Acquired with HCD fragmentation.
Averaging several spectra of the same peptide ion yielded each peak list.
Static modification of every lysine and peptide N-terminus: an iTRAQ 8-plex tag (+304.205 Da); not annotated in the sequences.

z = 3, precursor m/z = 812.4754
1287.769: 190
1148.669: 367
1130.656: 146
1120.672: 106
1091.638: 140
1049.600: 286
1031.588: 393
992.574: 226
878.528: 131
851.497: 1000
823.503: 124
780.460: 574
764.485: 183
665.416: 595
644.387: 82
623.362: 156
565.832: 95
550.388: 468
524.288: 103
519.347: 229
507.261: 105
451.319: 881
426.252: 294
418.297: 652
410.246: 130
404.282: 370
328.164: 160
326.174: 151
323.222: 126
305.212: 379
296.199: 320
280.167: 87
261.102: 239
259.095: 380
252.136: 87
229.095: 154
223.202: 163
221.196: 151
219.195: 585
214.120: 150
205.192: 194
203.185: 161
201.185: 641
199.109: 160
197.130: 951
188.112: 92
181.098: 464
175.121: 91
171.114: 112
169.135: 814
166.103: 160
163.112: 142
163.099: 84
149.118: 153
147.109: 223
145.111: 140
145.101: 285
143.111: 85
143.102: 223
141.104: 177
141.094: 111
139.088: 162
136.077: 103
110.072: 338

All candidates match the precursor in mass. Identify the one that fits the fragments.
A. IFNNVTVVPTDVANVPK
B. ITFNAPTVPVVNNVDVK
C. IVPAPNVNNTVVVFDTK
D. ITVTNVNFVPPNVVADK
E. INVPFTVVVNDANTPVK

It's B: ITFNAPTVPVVNNVDVK.

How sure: 0.99
Assignments:
* 296.199 = internal-VPV
* 305.212 = whole tag
* 328.164 = internal-VNN
* 410.246 = internal-PVVN
* 418.297 = b1
* 451.319 = y1
* 519.347 = b2
* 524.288 = internal-PVVNN
* 550.388 = y2
* 623.362 = internal-PVVNNV
* 644.387 = y9++
* 665.416 = y3
* 764.485 = y4
* 780.460 = b4
* 823.503 = a5
* 851.497 = b5
* 878.528 = y5
* 992.574 = y6
* 1031.588 = b7-H2O
* 1049.600 = b7
* 1091.638 = y7
* 1120.672 = a8
* 1130.656 = b8-H2O
* 1148.669 = b8
* 1287.769 = y9